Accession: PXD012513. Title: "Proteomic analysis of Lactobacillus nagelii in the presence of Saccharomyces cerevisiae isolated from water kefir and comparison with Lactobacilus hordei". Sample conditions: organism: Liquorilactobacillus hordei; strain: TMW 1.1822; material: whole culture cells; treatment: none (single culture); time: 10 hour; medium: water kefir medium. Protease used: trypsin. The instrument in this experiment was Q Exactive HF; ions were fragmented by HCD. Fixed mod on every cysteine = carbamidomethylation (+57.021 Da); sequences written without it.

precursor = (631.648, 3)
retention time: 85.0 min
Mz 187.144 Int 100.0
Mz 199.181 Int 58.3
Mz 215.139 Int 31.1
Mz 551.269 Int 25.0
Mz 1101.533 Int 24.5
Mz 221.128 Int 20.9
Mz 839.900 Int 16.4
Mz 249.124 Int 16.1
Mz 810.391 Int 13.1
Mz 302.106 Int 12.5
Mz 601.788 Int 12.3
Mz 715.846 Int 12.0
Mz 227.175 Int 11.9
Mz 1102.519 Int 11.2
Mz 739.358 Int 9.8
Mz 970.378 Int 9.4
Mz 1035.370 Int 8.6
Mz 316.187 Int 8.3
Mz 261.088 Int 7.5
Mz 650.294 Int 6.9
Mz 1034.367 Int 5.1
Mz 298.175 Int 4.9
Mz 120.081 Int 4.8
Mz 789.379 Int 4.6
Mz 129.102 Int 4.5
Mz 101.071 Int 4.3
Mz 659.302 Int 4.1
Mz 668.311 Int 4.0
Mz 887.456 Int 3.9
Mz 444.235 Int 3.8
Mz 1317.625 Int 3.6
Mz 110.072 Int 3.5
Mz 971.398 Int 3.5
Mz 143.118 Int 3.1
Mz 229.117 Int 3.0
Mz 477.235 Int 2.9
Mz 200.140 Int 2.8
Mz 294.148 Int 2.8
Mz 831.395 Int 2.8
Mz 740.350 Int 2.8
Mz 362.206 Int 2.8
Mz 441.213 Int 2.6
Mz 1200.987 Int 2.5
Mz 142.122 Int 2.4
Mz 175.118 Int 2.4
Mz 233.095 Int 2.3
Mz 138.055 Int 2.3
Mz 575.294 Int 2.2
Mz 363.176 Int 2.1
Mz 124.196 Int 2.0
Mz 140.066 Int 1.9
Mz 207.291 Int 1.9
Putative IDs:
1. TITFLDTPGHAAFTNMR 0.99
Chemical formula: C84H129N23O25S
Theoretical neutral mass: 1891.9251 Da
Explained intensity: 67%
Backbone bonds with an ion: 10 of 16
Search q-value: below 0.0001
Species: Liquorilactobacillus hordei
Measured neutral mass: 1891.922 Da
Interpreted peaks:
187.144 a(2)+
215.139 b(2)+
551.269 y(10)++
1101.533 y(10)+
221.128 internal-TF-CO
839.900 y(15)++
249.124 internal-TF
810.391 y(7)+
601.788 y(11)++
715.846 y(13)++
739.358 y(6)+
316.187 b(3)+
650.294 y(12)-H2O++
298.175 b(3)-H2O+
120.081 imm. F
789.379 y(14)++
659.302 y(12)++
668.311 y(5)+
887.456 y(16)-H2O++
1317.625 y(12)+
110.072 imm. H
229.117 internal-LD
477.235 internal-TFLD
831.395 y(15)-NH3++
362.206 internal-ITF
175.118 y(1)+
363.176 internal-PGHA